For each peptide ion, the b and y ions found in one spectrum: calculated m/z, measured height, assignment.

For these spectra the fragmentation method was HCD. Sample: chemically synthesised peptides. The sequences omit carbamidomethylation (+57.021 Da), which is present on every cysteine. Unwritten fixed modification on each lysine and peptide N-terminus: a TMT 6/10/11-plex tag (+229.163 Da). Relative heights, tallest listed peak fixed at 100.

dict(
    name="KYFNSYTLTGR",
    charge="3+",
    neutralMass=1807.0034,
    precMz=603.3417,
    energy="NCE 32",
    mz=[175.1190, 232.1404, 294.2177, 333.1881, 375.7494, 446.2722, 449.2836, 506.3050, 547.3198, 549.8210, 587.4281, 631.3527, 681.8765, 710.3832, 738.4186, 750.4915, 788.9424, 797.4152, 817.4531, 911.4581, 1011.6028, 1058.5265, 1221.5898, 1261.6981, 1475.8298],
    intensity=[26, 4, 18, 8, 23, 13, 27, 39, 25, 44, 6, 47, 100, 21, 35, 4, 19, 31, 24, 33, 3, 16, 21, 2, 2],
    assignment=["y(1)", "y(2)", "b(1)²⁺", "y(3)", "b(2)²⁺", "y(4)", "b(3)²⁺", "b(4)²⁺", "y(5)", "b(5)²⁺", "b(1)", "b(6)²⁺", "b(7)²⁺", "y(6)", "b(8)²⁺", "b(2)", "b(9)²⁺", "y(7)", "b(10)²⁺", "y(8)", "b(4)", "y(9)", "y(10)", "b(6)", "b(8)"]
)

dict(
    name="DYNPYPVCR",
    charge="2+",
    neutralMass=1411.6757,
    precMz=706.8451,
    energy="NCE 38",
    mz=[175.1190, 335.1496, 345.1971, 434.2180, 508.2605, 531.2708, 622.3034, 694.3341, 719.3562, 791.3868, 882.4195, 905.4298, 979.4723, 1068.4932, 1078.5406, 1238.5713],
    intensity=[41, 10, 65, 3, 30, 31, 100, 7, 19, 50, 38, 12, 3, 41, 5, 3],
    assignment=["y(1)", "y(2)", "b(1)", "y(3)", "b(2)", "y(4)", "b(3)", "y(5)", "b(4)", "y(6)", "b(5)", "y(7)", "b(6)", "y(8)", "b(7)", "b(8)"]
)

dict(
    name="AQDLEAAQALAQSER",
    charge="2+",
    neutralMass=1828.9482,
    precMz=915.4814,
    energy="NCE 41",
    mz=[175.1190, 301.2073, 304.1616, 391.1936, 429.2659, 519.2521, 544.2928, 590.2892, 657.3769, 703.3734, 774.4105, 786.4195, 857.4566, 902.4690, 928.4937, 973.5061, 1044.5432, 1056.5522, 1127.5895, 1173.5858, 1240.6735, 1286.6699, 1401.6969, 1529.7554, 1655.8438],
    intensity=[57, 51, 8, 11, 18, 7, 100, 12, 23, 7, 9, 43, 27, 5, 20, 7, 16, 11, 8, 6, 2, 20, 4, 3, 3],
    assignment=["y(1)", "b(1)", "y(2)", "y(3)", "b(2)", "y(4)", "b(3)", "y(5)", "b(4)", "y(6)", "y(7)", "b(5)", "b(6)", "y(8)", "b(7)", "y(9)", "y(10)", "b(8)", "b(9)", "y(11)", "b(10)", "y(12)", "y(13)", "y(14)", "b(14)"]
)

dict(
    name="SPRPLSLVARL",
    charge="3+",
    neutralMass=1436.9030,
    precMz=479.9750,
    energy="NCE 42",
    mz=[132.1019, 285.6817, 288.2030, 317.2022, 334.2081, 359.2401, 386.2580, 390.7501, 434.2661, 458.3085, 490.8082, 540.3423, 561.3613, 570.3561, 571.3926, 575.8609, 658.4246, 771.5087, 867.5250, 868.5615, 980.6090],
    intensity=[8, 57, 6, 100, 3, 11, 4, 4, 34, 37, 53, 40, 10, 4, 14, 23, 48, 11, 1, 29, 4],
    assignment=["y(1)", "b(3)²⁺", "y(2)", "b(1)", "b(4)²⁺", "y(3)", "y(7)²⁺", "b(5)²⁺", "b(6)²⁺", "y(4)", "b(7)²⁺", "b(8)²⁺", "y(10)²⁺", "b(3)", "y(5)", "b(9)²⁺", "y(6)", "y(7)", "b(6)", "y(8)", "b(7)"]
)

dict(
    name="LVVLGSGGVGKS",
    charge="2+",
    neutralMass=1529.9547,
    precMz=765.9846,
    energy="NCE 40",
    mz=[343.2543, 442.3227, 463.3078, 520.3292, 541.3911, 619.3976, 654.4752, 676.4191, 711.4966, 713.4633, 733.4406, 798.5287, 820.4726, 855.5501, 877.4941, 912.5716, 990.5781, 1011.6400, 1089.6465, 1188.7150],
    intensity=[100, 92, 8, 23, 57, 6, 20, 6, 8, 3, 14, 5, 9, 4, 25, 6, 18, 3, 11, 5],
    assignment=["b(1)", "b(2)", "y(2)", "y(3)", "b(3)", "y(4)", "b(4)", "y(5)", "b(5)", "b(11)²⁺", "y(6)", "b(6)", "y(7)", "b(7)", "y(8)", "b(8)", "y(9)", "b(9)", "y(10)", "y(11)"]
)

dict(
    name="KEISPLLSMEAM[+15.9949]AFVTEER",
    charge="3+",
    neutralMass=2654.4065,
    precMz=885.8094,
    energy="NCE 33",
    mz=[175.1190, 304.1616, 358.7390, 415.2810, 433.2041, 458.7970, 507.3234, 534.2518, 563.8654, 620.4075, 633.3203, 663.9235, 716.4707, 729.4437, 780.3887, 793.9650, 829.4836, 851.4258, 903.0013, 916.5868, 938.5198, 998.4612, 1069.4983, 1126.7236, 1198.5409, 1239.8077, 1329.5813, 1416.6134],
    intensity=[27, 18, 20, 27, 6, 34, 10, 18, 100, 86, 17, 66, 7, 17, 21, 63, 29, 31, 10, 20, 8, 9, 13, 10, 13, 7, 6, 14],
    assignment=["y(1)", "y(2)", "b(2)²⁺", "b(3)²⁺", "y(3)", "b(4)²⁺", "b(5)²⁺", "y(4)", "b(6)²⁺", "b(7)²⁺", "y(5)", "b(8)²⁺", "b(2)", "b(9)²⁺", "y(6)", "b(10)²⁺", "b(11)²⁺", "y(7)", "b(12)²⁺", "b(4)", "b(13)²⁺", "y(8)", "y(9)", "b(6)", "y(10)", "b(7)", "y(11)", "y(12)"]
)